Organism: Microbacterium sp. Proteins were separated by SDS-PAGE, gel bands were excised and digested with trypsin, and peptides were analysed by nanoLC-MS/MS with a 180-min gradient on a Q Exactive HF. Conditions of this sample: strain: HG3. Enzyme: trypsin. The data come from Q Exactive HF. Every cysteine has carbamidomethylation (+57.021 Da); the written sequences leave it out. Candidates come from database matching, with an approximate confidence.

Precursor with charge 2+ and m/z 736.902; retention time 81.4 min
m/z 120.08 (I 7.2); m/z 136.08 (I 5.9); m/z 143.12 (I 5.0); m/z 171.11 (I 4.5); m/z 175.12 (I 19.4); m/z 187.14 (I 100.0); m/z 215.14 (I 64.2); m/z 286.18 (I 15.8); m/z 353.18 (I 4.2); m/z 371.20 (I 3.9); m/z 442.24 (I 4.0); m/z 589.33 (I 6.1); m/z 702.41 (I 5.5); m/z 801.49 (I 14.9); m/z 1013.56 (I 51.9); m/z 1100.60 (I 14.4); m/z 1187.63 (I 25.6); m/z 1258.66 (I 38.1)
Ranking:
#1 TLASSPDVLSLVDR [99%]
Mods: none
Molecular formula: C63H109N17O23
Theoretical neutral mass: 1471.7882 Da
Matched intensity: 92%
Bonds covered: 8 of 13
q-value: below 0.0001
Precursor neutral mass: 1471.789 Da
Interpreted peaks: 175.12: y1, 187.14: a2, 215.14: b2, 286.18: b3, 442.24: b5-H2O, 589.33: y5, 702.41: y6, 801.49: y7, 1013.56: y9, 1100.60: y10, 1187.63: y11, 1258.66: y12